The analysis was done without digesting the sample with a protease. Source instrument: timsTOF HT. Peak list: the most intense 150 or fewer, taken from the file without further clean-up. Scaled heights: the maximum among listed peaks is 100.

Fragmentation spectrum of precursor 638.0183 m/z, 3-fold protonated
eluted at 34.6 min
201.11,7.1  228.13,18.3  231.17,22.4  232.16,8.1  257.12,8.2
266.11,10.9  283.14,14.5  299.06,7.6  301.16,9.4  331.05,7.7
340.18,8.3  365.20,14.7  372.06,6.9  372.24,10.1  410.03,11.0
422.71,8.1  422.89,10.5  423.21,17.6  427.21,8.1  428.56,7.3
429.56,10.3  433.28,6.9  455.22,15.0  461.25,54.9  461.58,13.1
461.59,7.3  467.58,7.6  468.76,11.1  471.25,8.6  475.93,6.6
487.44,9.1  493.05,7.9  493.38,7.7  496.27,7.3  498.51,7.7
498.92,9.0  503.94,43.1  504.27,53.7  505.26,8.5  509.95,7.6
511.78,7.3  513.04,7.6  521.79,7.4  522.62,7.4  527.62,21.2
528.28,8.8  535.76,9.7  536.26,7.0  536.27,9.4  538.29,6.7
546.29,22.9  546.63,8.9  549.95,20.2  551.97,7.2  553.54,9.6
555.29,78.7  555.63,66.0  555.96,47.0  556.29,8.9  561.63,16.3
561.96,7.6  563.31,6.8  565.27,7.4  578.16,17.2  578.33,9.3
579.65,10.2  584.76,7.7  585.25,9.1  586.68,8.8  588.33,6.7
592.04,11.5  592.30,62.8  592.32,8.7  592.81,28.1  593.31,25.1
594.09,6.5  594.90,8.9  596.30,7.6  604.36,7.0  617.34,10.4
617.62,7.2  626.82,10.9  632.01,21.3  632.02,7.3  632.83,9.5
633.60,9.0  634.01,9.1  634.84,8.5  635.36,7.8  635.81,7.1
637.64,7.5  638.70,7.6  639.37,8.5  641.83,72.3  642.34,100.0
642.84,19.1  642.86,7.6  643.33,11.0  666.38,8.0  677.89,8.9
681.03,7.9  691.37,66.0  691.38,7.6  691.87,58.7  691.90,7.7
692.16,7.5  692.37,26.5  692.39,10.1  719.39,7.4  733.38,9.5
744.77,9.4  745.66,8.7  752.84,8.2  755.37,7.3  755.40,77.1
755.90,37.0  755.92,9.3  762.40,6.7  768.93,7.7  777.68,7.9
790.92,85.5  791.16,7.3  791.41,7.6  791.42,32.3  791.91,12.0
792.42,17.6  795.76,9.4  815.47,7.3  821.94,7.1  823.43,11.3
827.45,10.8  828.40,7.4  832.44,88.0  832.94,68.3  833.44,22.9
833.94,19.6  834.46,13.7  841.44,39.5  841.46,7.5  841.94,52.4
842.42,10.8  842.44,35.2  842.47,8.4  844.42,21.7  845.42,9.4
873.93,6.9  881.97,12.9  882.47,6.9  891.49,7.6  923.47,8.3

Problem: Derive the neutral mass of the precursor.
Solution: First m/z − 1.00728, then × 3: 1911.033 Da.

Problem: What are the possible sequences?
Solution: SKRDIEDPEIVVQATVL, probability 0.99

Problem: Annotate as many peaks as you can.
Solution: 231.17 is y2 | 372.24 is b3 | 365.20 is b6^2+ | 844.42 is b7 | 422.71 is b7^2+ | 535.76 is b9^2+ | 592.30 is b10^2+ | 641.83 is b11^2+ | 691.37 is b12^2+ | 755.40 is b13^2+ | 790.92 is b14^2+ | 841.44 is b15^2+ | 923.47 is b8-18 | 632.83 is b11-18^2+ | 832.44 is b15-18^2+ | 881.97 is b16-18^2+ | 632.01 is p-18^3+ | 455.22 is internal-IEDP | 666.38 is internal-PEIVVQ | 536.26 is b9^2+ isotope | 592.81 is b10^2+ isotope | 593.31 is b10^2+ 2nd isotope | 642.34 is b11^2+ isotope | 642.84 is b11^2+ 2nd isotope | 691.87 is b12^2+ isotope | 692.37 is b12^2+ 2nd isotope | 755.90 is b13^2+ isotope | 791.42 is b14^2+ isotope | 832.94 is b15-18^2+ isotope | 833.44 is b15-18^2+ 2nd isotope | 833.94 is b15-18^2+ 3rd isotope | 841.94 is b15^2+ isotope | 842.44 is b15^2+ 2nd isotope | 845.42 is b7 isotope | 882.47 is b16-18^2+ isotope

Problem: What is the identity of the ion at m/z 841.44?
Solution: The peak at m/z 841.44 is assigned to b15^2+, which represents the first 15 residues (SKRDIEDPEIVVQAT), charge 2+.

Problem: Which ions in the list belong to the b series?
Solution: b3, b6, b7, b9, b10, b11, b12, b13, b14 and b15.

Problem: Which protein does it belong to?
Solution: Pyridoxal kinase (Pdxk, Q8K183), residues 296 to 312.